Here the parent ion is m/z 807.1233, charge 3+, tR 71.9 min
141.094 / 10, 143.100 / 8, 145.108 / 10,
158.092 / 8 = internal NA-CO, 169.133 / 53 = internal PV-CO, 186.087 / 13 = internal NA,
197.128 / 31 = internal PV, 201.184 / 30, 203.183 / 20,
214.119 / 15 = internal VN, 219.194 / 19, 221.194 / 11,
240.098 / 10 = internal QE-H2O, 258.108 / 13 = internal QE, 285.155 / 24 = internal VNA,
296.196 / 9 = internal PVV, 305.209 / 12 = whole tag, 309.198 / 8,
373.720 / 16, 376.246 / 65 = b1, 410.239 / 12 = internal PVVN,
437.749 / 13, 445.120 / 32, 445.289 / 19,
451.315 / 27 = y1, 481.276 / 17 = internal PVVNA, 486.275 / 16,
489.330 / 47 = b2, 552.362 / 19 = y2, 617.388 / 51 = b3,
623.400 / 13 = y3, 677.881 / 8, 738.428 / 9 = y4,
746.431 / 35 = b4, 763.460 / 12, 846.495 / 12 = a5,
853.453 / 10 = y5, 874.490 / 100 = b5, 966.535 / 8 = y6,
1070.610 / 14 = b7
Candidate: [iTRAQ8plex]-ALQEQPVVNAVIDDATK[iTRAQ8plex]
Certainty: very high, 99%
Lower-ranked matches: none
Formula: C92[13C]14H179N27[15N]2O34
Bonds covered: 12 of 16
Source protein: Dihydrolipoyllysine-residue succinyltransferase component of 2-oxoglutarate dehydrogenase complex, mitochondrial (Dlst, Q01205)
Residues: 292-308
Cleavage: one end was not made by the enzyme

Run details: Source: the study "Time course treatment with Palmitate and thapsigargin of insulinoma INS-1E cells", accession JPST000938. The sample material stems from Rattus rattus. Experimental condition: material: INS-1E insulinoma cells; strain: INS-1E. The proteins were cleaved with trypsin. Measured on LTQ Orbitrap Velos (HCD).